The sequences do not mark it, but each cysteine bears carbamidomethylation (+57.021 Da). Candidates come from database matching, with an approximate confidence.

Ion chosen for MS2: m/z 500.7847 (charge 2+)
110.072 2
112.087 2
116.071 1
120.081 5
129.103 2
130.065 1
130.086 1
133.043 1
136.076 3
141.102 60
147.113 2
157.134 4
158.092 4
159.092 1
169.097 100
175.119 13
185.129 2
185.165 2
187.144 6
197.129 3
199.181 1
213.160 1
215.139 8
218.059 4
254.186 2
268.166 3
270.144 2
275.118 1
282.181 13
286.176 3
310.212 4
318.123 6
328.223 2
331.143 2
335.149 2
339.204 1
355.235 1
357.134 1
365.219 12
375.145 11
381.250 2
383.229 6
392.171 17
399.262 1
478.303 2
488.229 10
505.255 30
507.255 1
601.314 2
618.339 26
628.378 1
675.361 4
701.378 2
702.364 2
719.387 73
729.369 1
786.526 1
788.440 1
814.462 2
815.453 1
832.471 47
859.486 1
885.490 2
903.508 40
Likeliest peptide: PAITILGCR
ID confidence: 0.99
Mods: only the fixed ones; Formula: C43H77N13O12S; Cleavages seen: 8 of 8; Taxon: Homo sapiens; Measured neutral mass: 999.555 Da
Annotation: b2 = 169.097 | y6 = 719.387 | a2 = 141.102 | y7 = 832.471 | y8 = 903.508 | y4 = 505.255 | y5 = 618.339 | y3 = 392.171 | y1 = 175.119 | b3 = 282.181 | b4-H2O = 365.219 | y3-NH3 = 375.145 | y4-NH3 = 488.229 | internal IT = 215.139 | internal IT-CO = 187.144 | b4 = 383.229 | y2-NH3 = 318.123 | internal GC = 218.059 | internal ITI-H2O = 310.212 | y1-NH3 = 158.092 | internal AI-CO = 157.134 | internal AIT = 286.176 | internal IT-H2O = 197.129 | internal AIT-H2O = 268.166 | y7-H2O = 814.462 | y6-NH3 = 702.364 | b5-H2O = 478.303 | a3 = 254.186 | internal LGC = 331.143 | internal ITI = 328.223 | R-NH3 immonium = 112.087 | internal AI = 185.129 | y5-NH3 = 601.314 | y8-H2O = 885.490 | y2 = 335.149 | y6-H2O = 701.378 | a4 = 355.235 | internal AITI = 399.262 | C(cam) immonium = 133.043

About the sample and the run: The sample material stems from Homo sapiens. Sample conditions: material: liver tissue; method: LC-MS/MS, Q Exactive HF. How were the ions fragmented? By HCD.